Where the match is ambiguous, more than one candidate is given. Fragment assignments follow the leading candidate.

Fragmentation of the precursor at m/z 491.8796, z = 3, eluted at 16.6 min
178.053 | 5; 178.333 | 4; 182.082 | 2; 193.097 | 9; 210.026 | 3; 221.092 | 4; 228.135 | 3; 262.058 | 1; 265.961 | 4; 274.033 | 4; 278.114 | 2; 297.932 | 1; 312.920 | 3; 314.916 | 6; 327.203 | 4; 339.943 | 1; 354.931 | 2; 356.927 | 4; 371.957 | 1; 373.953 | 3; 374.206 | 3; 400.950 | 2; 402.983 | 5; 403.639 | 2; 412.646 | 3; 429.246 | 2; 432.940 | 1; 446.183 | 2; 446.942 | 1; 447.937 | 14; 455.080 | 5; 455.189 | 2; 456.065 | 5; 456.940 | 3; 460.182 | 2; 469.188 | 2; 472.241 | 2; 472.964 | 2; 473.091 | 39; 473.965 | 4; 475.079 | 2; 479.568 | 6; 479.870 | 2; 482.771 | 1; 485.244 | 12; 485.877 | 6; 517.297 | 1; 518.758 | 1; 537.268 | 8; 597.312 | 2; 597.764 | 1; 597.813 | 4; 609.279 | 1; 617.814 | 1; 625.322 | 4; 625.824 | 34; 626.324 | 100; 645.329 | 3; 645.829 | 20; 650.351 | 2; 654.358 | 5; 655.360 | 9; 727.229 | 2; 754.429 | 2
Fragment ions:
537.268 y(4)
650.351 y(5) +L
374.206 y(6)++ +P
727.229 b(6)
412.646 b(7)++ +P
469.188 b(8)++ +L
403.639 b(7)-H2O++
460.182 b(8)-H2O++
485.877 parent-H2O+++
Match: C(cam)PHC(cam)DGPLFENK
Probability: 0.25
Could also be: nothing close
Observed mass: 1472.617 Da

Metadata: Sample organism: Staphylococcus aureus. Experimental condition: strain: USA300 JE2; material: cells; medium: tryptic soy agar with 100 mM MgCl2; time: 24 h growth; extract: streptavidin enrichment of probe-labelled proteins. The peptides result from digestion with trypsin. The measurements used LTQ Orbitrap as the mass spectrometer and CID for fragmentation.